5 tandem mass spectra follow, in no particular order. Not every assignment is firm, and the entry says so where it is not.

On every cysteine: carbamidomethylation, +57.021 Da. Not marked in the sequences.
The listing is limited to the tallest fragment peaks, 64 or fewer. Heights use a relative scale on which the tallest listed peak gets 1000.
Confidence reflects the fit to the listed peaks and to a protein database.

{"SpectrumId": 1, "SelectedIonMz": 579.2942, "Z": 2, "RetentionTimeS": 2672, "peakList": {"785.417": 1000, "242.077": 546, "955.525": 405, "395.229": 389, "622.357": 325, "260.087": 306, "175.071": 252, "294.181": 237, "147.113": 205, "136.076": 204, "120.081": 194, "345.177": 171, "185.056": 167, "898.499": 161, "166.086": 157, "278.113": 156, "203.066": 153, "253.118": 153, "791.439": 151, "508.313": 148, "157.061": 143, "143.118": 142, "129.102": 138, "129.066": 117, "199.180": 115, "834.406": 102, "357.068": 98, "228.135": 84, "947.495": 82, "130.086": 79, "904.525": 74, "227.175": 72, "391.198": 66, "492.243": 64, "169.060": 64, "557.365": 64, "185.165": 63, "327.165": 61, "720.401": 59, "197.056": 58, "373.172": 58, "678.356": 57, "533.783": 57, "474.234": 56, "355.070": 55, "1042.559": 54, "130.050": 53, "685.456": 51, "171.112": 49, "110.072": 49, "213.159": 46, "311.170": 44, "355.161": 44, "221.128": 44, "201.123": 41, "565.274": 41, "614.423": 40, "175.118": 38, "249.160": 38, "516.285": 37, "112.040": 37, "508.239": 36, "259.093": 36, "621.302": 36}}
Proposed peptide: N[Deamidated]SGLYNITFK
Match probability: 99%
Bonds covered: 9 of 9; From protein: Interleukin-17 receptor D (IL17RD, Q8NFM7); Protein positions: 50-59
Fragment assignments: 147.113 [y1], 294.181 [y2], 395.229 [y3], 508.313 [y4], 622.357 [y5], 785.417 [y6], 898.499 [y7], 955.525 [y8], 1042.559 [y9], 203.066 [b2], 260.087 [b3], 373.172 [b4], 129.102 [y1-18], 130.086 [y1-17], 185.056 [b2-18], 242.077 [b3-18], 355.161 [b4-18], 175.071 [a2], 345.177 [a4], 143.118 [int GL-28], 171.112 [int GL], 228.135 [int NI], 278.113 [int YN], 391.198 [int LYN], 492.243 [int YNIT], 120.081 [immonium F], 136.076 [immonium Y]

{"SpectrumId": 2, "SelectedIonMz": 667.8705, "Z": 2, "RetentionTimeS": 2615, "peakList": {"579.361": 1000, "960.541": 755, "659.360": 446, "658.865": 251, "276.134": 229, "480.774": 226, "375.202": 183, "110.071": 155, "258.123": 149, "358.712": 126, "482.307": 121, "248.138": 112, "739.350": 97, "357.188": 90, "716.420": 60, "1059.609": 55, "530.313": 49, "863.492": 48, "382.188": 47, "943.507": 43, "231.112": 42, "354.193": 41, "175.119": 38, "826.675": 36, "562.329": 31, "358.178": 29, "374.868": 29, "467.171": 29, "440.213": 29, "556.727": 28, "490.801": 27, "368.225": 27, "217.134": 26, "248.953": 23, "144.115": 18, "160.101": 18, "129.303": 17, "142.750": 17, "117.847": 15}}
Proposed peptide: QFVPFHPPPLR
Match probability: 99%
Bonds covered: 7 of 10; From protein: Interleukin-17 receptor D (IL17RD, Q8NFM7); Protein positions: 563-573
Fragment assignments: 175.119 [y1], 482.307 [y4], 579.361 [y5], 716.420 [y6], 358.712 [y6(2+)], 863.492 [y7], 960.541 [y8], 480.774 [y8(2+)], 1059.609 [y9], 530.313 [y9(2+)], 276.134 [b2], 375.202 [b3], 368.225 [y3-17], 562.329 [y5-17], 943.507 [y8-17], 258.123 [b2-18], 357.188 [b3-18], 358.178 [b3-17], 739.350 [b6-17], 248.138 [a2], 658.865 [p-18(2+)], 659.360 [p-17(2+)], 382.188 [int PFH], 110.071 [immonium H]

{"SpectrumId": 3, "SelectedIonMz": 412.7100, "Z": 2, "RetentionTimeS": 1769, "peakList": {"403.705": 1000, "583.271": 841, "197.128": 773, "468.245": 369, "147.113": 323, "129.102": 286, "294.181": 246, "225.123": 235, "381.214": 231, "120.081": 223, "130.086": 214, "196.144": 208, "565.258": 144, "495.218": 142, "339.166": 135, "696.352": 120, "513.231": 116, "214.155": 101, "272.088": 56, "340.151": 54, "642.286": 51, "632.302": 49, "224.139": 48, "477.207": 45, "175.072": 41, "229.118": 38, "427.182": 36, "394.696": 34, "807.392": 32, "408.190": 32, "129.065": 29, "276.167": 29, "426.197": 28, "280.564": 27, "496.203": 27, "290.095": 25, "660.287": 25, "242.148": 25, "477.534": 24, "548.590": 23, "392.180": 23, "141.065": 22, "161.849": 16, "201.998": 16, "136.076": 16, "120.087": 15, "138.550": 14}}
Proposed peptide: QLN[Deamidated]SSFK
Match probability: 99%
Bonds covered: 6 of 6; From protein: Interleukin-17 receptor D (IL17RD, Q8NFM7); Protein positions: 135-141
Fragment assignments: 147.113 [y1], 294.181 [y2], 381.214 [y3], 468.245 [y4], 583.271 [y5], 696.352 [y6], 242.148 [b2], 129.102 [y1-18], 130.086 [y1-17], 565.258 [y5-18], 224.139 [b2-18], 225.123 [b2-17], 339.166 [b3-18], 340.151 [b3-17], 426.197 [b4-18], 427.182 [b4-17], 513.231 [b5-18], 214.155 [a2], 403.705 [p-18(2+)], 175.072 [int SS], 229.118 [int LN[Deamidated]], 120.081 [immonium F]

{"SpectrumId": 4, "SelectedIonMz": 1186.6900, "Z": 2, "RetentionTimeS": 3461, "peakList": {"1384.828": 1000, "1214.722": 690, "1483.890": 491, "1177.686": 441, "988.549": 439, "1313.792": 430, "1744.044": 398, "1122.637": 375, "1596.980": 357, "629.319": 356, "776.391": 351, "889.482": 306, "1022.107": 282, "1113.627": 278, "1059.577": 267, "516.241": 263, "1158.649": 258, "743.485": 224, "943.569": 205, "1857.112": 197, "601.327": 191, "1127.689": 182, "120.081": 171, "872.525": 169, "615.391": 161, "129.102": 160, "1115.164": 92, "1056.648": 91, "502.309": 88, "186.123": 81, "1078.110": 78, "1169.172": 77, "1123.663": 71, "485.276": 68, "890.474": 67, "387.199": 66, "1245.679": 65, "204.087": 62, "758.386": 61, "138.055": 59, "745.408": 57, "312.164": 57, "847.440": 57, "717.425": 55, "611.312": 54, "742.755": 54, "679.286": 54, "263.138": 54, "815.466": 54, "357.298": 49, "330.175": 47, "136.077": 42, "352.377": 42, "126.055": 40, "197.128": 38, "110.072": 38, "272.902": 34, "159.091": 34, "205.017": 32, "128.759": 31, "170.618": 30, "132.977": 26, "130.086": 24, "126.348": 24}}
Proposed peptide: GSGKGELFLVAVSAIAEKLRQAK
Match probability: 99%
Bonds covered: 18 of 22; From protein: Interleukin-17 receptor D (IL17RD, Q8NFM7); Protein positions: 443-465
Fragment assignments: 502.309 [y4], 615.391 [y5], 743.485 [y6], 872.525 [y7], 943.569 [y8], 1056.648 [y9], 1127.689 [y10], 1214.722 [y11], 1313.792 [y12], 1384.828 [y13], 1483.890 [y14], 1596.980 [y15], 1744.044 [y16], 1857.112 [y17], 1022.107 [y19(2+)], 330.175 [b4], 387.199 [b5], 516.241 [b6], 629.319 [b7], 776.391 [b8], 889.482 [b9], 988.549 [b10], 1059.577 [b11], 1158.649 [b12], 1245.679 [b13], 1078.110 [b21(2+)], 1113.627 [b22(2+)], 129.102 [y1-18], 130.086 [y1-17], 485.276 [y4-17], 312.164 [b4-18], 611.312 [b7-18], 758.386 [b8-18], 601.327 [a7], 1177.686 [p-18(2+)], 186.123 [int GK], 120.081 [immonium F]

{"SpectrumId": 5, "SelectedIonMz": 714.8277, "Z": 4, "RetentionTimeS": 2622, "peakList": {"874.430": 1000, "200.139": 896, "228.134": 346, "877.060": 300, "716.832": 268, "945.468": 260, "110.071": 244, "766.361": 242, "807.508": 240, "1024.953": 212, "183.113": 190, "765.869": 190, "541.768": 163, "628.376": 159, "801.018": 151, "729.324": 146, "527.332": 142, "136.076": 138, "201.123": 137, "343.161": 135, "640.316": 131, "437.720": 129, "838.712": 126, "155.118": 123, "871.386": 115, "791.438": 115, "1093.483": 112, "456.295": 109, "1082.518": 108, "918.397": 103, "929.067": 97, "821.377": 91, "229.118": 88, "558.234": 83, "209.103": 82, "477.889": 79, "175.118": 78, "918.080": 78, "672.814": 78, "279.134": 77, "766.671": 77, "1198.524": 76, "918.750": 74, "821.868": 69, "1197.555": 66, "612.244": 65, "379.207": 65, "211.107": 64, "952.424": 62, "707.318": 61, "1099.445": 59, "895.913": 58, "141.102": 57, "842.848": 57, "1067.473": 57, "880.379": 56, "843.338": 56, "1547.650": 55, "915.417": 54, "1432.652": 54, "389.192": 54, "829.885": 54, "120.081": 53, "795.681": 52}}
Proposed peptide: NLN[Deamidated]ISQHGSDMQVSFDHAPHNFGFR
Match probability: 80%
Other candidates: N[Deamidated]LNISQHGSDMQVSFDHAPHNFGFR 15%
From protein: Interleukin-17 receptor D (IL17RD, Q8NFM7); Protein positions: 204-228
Fragment assignments, assuming the first: 175.118 [y1], 379.207 [y3], 640.316 [y5], 389.192 [y6(2+)], 874.430 [y7], 437.720 [y7(2+)], 945.468 [y8], 1082.518 [y9], 541.768 [y9(2+)], 1197.555 [y10], 672.814 [y11(2+)], 477.889 [y12(3+)], 765.869 [y13(2+)], 829.885 [y14(2+)], 1024.953 [y18(2+)], 1093.483 [y19(2+)], 729.324 [y19(3+)], 801.018 [y21(3+)], 838.712 [y22(3+)], 877.060 [y23(3+)], 228.134 [b2], 343.161 [b3], 1067.473 [b10], 1198.524 [b11], 707.318 [y12-18(2+)], 211.107 [b2-17], 821.377 [b15-18(2+)], 821.868 [b15-17(2+)], 200.139 [a2], 183.113 [int IS-18], 201.123 [int IS], 209.103 [int HA], 229.118 [int LN[Deamidated]], 110.071 [immonium H], 120.081 [immonium F]

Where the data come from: Organism(s): Homo sapiens. The digesting enzyme was trypsin. MS/MS fragmentation: HCD.